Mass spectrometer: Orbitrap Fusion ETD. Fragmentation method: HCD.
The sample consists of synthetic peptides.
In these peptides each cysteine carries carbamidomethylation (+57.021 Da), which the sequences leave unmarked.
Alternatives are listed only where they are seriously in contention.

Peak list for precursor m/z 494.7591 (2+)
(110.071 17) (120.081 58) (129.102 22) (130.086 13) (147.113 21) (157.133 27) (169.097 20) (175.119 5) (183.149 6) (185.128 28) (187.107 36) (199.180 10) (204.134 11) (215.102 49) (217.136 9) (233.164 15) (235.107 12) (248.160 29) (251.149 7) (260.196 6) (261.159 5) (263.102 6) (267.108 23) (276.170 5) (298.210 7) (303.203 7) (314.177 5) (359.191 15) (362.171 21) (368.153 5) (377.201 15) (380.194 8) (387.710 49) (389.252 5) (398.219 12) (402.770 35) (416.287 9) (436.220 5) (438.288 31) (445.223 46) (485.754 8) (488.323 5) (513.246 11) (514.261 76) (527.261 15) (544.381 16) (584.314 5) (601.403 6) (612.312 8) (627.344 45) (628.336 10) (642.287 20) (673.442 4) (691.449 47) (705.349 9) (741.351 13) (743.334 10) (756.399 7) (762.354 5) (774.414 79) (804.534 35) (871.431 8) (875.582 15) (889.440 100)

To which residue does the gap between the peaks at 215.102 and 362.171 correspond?
The distance between the peaks is 147.069, which fits the residue mass of phenylalanine (F), 147.068.

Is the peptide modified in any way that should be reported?
Negative.

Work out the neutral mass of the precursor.
In daltons, 987.504, from (m/z − 1.00728) × 2.

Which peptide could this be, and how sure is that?
VDFLHETK (99%)

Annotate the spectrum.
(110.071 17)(Imm-H) (120.081 58)(Imm-F) (129.102 22)(y1-H2O) (130.086 13)(y1-NH3) (147.113 21)(y1) (157.133 27)(n/a) (169.097 20)(n/a) (175.119 5)(n/a) (183.149 6)(n/a) (185.128 28)(n/a) (187.107 36)(a2) (199.180 10)(n/a) (204.134 11)(n/a) (215.102 49)(b2) (217.136 9)(n/a) (233.164 15)(internal FL-CO) (235.107 12)(internal DF-CO) (248.160 29)(y2) (251.149 7)(internal LH) (260.196 6)(n/a) (261.159 5)(internal FL) (263.102 6)(internal DF) (267.108 23)(internal HE) (276.170 5)(n/a) (298.210 7)(n/a) (303.203 7)(n/a) (314.177 5)(y5(2+)) (359.191 15)(y3-H2O) (362.171 21)(b3) (368.153 5)(internal HET) (377.201 15)(y3) (380.194 8)(internal LHE) (387.710 49)(y6(2+)) (389.252 5)(n/a) (398.219 12)(internal FLH) (402.770 35)(n/a) (416.287 9)(n/a) (436.220 5)(y7-H2O(2+)) (438.288 31)(n/a) (445.223 46)(y7(2+)) (485.754 8)(p-H2O(2+)) (488.323 5)(n/a) (513.246 11)(internal DFLH) (514.261 76)(y4) (527.261 15)(internal FLHE) (544.381 16)(n/a) (584.314 5)(a5) (601.403 6)(n/a) (612.312 8)(b5) (627.344 45)(y5) (628.336 10)(n/a) (642.287 20)(n/a) (673.442 4)(n/a) (691.449 47)(n/a) (705.349 9)(n/a) (741.351 13)(b6) (743.334 10)(n/a) (756.399 7)(y6-H2O) (762.354 5)(n/a) (774.414 79)(y6) (804.534 35)(n/a) (871.431 8)(y7-H2O) (875.582 15)(n/a) (889.440 100)(y7)